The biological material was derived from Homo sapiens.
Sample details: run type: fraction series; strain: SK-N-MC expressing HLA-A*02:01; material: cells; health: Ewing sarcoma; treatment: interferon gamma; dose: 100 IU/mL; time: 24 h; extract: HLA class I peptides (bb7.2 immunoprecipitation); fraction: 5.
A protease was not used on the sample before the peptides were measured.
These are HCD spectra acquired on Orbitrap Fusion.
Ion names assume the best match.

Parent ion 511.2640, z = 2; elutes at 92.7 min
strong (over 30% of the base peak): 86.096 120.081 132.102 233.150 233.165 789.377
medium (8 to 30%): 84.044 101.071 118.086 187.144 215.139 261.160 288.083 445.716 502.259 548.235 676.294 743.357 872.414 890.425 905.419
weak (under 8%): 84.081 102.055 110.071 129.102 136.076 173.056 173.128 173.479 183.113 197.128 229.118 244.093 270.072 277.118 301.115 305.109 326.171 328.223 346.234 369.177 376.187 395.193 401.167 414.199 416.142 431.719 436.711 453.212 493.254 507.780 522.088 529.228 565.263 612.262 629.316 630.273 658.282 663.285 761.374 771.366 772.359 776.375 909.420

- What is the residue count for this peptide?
  9 residues.

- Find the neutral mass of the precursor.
  First m/z − 1.00728, then × 2: 1020.513 Da.

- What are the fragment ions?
  y(1) = 132.102, y(2) = 233.150, y(3) = 346.234, y(7) = 761.374, b(2) = 261.160, b(3) = 376.187, b(5) = 548.235, b(6) = 676.294, b(7) = 789.377, b(8) = 890.425, y(2)-18 = 215.139, y(3)-18 = 328.223, y(6)-17 = 629.316, y(7)-18 = 743.357, b(6)-18 = 658.282, b(7)-18 = 771.366, b(7)-17 = 772.359, b(8)-18 = 872.414, a(2) = 233.165, prec-18^2 = 502.259, int DG = 173.056, int LD = 229.118, int DQ = 244.093, int DGD = 288.083, int GDQ = 301.115, int LDGD = 401.167, int GDQL = 414.199, int DGDQ = 416.142, Imm-Q-17 = 84.044, Imm-L/I = 86.096, Imm-Q = 101.071, Imm-F = 120.081

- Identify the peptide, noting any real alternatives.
  FLDGDQLTL, 85% or FLDGNELTL, 15%

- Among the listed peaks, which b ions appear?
  b2, b3, b5, b6, b7 and b8.